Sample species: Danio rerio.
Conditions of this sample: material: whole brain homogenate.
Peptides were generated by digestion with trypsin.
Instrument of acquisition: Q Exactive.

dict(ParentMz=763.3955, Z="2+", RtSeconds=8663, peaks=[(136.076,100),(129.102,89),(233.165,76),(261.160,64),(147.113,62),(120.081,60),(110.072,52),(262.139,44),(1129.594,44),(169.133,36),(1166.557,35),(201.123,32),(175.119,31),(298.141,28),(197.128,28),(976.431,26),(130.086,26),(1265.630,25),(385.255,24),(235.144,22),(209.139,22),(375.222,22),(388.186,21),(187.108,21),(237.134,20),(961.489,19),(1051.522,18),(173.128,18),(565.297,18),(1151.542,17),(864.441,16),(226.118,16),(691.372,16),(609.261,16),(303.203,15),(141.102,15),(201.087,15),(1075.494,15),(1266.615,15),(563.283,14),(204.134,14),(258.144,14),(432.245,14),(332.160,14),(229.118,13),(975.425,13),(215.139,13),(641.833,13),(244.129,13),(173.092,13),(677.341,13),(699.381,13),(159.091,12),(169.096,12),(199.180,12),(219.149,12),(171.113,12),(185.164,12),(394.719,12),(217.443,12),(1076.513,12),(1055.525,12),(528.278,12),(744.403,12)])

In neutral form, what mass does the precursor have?
M = (m/z − 1.00728) × 2 = 1524.776 Da.

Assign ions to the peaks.
y1-18 at 129.102, a2 at 233.165, b2 at 261.160, y1 at 147.113, imm(F) at 120.081, y12 at 1166.557, y1-17 at 130.086, y13 at 1265.630, y2-17 at 187.108, y11 at 1051.522, y3 at 303.203, y2 at 204.134, y4 at 432.245, y7 at 677.341, b11-18 at 1076.513

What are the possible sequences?
1. IFVDSSISSSAEVGK	0.90

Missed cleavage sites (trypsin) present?
No missed cleavages.